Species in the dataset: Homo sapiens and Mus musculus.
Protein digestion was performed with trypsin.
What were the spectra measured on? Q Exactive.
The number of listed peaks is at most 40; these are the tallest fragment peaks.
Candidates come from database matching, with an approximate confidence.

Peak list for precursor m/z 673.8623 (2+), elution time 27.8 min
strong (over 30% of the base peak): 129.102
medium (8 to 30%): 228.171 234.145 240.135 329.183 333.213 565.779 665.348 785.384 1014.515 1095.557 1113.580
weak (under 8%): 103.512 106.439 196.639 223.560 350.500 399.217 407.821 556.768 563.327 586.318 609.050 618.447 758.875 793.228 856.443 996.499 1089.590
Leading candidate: EKAEKEVAEVKS [highly likely]
Monoisotopic mass: 1345.7089 Da
Bond coverage: 5 of 11
Source protein: Mitochondrial proton/calcium exchanger protein (LETM1, O95202)
Residues: 728-739
Organism: Homo sapiens
Precursor neutral mass: 1345.710 Da
Residues the ladder does not order: E1-K2, E4-K5, E6-E9, K11-S12
Ions assigned: 234.145 y2, 240.135 b2-18, 329.183 b3, 333.213 y3, 586.318 b5, 665.348 p-17^2, 996.499 b9-18, 1014.515 b9, 1089.590 y10, 1095.557 b10-18, 1113.580 b10